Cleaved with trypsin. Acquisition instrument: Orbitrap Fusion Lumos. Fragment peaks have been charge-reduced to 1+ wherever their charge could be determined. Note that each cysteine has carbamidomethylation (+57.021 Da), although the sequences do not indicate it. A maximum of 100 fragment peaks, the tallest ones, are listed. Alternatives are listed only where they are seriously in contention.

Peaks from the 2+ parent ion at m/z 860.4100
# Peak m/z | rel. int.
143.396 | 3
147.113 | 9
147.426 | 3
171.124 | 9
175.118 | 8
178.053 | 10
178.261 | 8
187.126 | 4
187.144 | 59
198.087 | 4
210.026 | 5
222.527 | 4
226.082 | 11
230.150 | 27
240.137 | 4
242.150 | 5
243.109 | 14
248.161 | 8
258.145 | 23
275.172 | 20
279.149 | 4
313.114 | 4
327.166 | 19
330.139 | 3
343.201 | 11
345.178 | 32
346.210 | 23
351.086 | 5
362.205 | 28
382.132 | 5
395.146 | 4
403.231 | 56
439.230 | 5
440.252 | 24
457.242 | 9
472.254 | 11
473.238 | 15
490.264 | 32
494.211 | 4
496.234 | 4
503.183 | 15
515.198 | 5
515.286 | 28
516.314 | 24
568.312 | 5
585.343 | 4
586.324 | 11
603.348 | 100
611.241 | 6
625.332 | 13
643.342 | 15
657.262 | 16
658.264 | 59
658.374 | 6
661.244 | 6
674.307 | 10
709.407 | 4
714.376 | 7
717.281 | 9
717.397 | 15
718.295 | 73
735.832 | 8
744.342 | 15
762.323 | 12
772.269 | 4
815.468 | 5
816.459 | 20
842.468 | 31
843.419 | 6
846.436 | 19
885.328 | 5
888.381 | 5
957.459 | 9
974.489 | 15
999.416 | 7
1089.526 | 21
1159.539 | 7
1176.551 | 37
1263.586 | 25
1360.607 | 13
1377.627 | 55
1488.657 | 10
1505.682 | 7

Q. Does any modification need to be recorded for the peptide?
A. Negative.

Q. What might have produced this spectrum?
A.
1. TLQNSSDQENIQNTK, confident

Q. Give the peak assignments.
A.
y1: 147.11
a2: 187.14
y2-18: 230.15
int. LQ: 242.15
int. QN: 243.11
y2: 248.16
int. QNS: 330.14
b3: 343.20
y3-17: 345.18
y3: 362.21
b4-18: 439.23
b4: 457.24
y4-18: 472.25
y4-17: 473.24
y4: 490.26
y5-18: 585.34
y5-17: 586.32
y5: 603.35
y6: 717.40
y13-18^2: 744.34
y7: 846.44
y8-17: 957.46
y8: 974.49
y9: 1089.53
y10-17: 1159.54
y10: 1176.55
y11: 1263.59
y12-17: 1360.61
y12: 1377.63
y13-17: 1488.66
y13: 1505.68

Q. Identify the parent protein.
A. Shugoshin 2A (Sgo2a, Q7TSY8), residues 460 to 474.

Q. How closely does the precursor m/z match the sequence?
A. The calculated value is m/z 860.4108, and the resulting error is -1.0 ppm.

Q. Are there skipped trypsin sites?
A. There are none.

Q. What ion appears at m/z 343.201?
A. The identity of the m/z 343.201 peak is b3: the first 3 residues (TLQ), charge 1+.